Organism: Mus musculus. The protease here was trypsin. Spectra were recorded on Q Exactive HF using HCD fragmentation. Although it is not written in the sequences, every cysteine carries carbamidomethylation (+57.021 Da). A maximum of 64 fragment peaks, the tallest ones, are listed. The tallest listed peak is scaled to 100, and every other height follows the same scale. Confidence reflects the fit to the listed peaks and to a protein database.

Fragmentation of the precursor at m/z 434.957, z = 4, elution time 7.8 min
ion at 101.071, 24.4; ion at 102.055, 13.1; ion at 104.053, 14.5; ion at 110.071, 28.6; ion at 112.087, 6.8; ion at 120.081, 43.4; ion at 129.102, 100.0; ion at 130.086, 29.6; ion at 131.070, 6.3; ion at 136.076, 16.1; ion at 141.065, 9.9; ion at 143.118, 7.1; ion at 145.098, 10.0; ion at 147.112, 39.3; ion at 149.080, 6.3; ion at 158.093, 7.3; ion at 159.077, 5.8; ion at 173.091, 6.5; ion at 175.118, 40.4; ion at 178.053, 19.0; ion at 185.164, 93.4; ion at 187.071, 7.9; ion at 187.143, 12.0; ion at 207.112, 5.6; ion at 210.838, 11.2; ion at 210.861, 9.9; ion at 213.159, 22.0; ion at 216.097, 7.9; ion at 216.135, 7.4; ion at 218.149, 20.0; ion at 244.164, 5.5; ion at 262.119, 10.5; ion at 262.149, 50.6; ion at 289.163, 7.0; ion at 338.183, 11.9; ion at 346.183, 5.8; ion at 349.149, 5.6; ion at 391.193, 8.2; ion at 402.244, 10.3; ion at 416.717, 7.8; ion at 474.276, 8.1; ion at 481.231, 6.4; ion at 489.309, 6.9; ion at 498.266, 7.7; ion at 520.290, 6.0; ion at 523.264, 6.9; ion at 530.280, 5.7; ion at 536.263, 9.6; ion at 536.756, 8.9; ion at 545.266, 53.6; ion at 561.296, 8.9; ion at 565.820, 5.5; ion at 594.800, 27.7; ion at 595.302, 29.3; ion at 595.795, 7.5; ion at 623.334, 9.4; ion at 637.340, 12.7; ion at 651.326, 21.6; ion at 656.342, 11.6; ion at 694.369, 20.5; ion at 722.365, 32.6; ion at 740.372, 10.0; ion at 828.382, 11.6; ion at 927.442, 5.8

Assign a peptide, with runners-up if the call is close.
* FNSQSQAEAHYKGNR: 0.99

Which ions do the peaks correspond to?
- imm Q, 101.071
- imm E, 102.055
- imm H, 110.071
- imm R-NH3, 112.087
- imm F, 120.081
- imm Y, 136.076
- y1-NH3, 158.093
- y1, 175.118
- b2, 262.119
- y2, 289.163
- y3, 346.183
- b3, 349.149
- y4, 474.276
- y9 2+, 523.264
- y5, 637.340

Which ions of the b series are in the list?
b2 and b3.